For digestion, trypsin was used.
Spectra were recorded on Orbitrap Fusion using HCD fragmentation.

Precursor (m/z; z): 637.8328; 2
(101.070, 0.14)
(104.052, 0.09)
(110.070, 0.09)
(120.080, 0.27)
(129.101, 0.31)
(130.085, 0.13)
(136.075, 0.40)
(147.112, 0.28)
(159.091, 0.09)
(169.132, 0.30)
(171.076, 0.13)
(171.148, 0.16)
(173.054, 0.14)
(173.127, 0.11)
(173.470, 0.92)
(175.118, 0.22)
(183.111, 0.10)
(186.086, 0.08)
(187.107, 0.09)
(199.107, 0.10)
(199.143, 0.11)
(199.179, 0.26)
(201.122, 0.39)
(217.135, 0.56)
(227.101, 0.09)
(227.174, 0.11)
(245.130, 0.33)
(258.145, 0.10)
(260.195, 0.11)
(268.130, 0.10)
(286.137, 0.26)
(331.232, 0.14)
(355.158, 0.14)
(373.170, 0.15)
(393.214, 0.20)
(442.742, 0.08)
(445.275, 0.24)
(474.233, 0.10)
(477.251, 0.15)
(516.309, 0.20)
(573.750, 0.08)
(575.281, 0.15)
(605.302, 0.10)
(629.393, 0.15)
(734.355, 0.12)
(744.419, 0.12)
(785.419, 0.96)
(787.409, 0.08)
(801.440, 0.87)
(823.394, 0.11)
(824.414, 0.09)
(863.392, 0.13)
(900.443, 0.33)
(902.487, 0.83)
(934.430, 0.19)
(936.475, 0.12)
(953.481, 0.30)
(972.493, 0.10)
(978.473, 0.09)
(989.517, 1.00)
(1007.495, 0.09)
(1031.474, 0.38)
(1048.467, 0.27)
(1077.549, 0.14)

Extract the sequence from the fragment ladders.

The precursor at m/z 637.8328 with charge 2+ has a neutral mass of 1273.651 Da.

y series, reading in from the C-terminus, initial value water plus a proton (19.018):
y1 147.112: +128.094 = K
y2 260.195: +113.083 = L/I
y3 331.232: +71.037 = A
y4 445.275: +114.043 = N
y5 516.309: +71.034 = A
y6 629.393: +113.084 = L/I
y7 744.419: +115.026 = D
y8 801.440: +57.021 = G
y9 902.487: +101.047 = T
y10 989.517: +87.030 = S
From the final y ion to the full peptide (MH+): 285.14 = a gap that could be E + R, or V + W

For the b series, read from the N-terminus and start from a proton (1.007):
b2 173.054: +172.047 = a gap that could be D + G
b3 286.137: +113.083 = L/I
b4 373.170: +87.033 = S

These singly charged ions give only part of the sequence: (172.047 Da)LSTGDLANALK. L is written for L/I.

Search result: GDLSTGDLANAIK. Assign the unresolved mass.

172.047: GD, 172.048 by calculation
Its calculated mass is 1273.651 Da, and the precursor gives 1273.651.

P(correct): 99%
Interpreted peaks: 129.101 y1-H2O | 130.085 y1-NH3 | 147.112 y1 | 173.054 b2 | 258.145 a3 | 260.195 y2 | 268.130 b3-H2O | 286.137 b3 | 331.232 y3 | 355.158 b4-H2O | 373.170 b4 | 442.742 y9-H2O++ | 445.275 y4 | 516.309 y5 | 629.393 y6 | 744.419 y7 | 801.440 y8 | 902.487 y9 | 972.493 y10-NH3 | 989.517 y10